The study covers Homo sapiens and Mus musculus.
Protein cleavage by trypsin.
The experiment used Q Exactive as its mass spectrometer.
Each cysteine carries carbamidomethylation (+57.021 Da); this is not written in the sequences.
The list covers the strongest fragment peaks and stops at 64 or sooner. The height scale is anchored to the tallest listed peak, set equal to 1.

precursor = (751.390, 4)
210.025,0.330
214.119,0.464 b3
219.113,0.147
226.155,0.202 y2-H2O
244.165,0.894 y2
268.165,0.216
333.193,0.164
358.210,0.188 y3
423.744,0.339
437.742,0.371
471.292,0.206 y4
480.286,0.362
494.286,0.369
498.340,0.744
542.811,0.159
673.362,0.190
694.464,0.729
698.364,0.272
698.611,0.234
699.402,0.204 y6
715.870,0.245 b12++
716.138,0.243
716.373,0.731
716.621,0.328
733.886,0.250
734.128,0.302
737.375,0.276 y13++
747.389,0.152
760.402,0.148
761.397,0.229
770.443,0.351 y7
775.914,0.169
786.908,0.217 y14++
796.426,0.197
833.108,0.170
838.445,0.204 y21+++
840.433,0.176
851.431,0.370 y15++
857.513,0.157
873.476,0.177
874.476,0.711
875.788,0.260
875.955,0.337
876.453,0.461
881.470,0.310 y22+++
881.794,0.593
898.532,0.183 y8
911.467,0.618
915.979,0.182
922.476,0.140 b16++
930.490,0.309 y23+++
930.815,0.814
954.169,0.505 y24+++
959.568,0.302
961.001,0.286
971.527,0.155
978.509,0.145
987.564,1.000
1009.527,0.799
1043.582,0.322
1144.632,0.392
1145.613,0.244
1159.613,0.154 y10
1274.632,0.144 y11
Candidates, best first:
- AAAFEQLQKWKEVAQDCTKAVELNPK (almost certain)
Mods: only the fixed ones; Chemical formula: C133H212N36O41S; Monoisotopic mass: 3001.5331 Da; Cleavages seen: 15 of 25; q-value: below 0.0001; Neutral mass: 3001.531 Da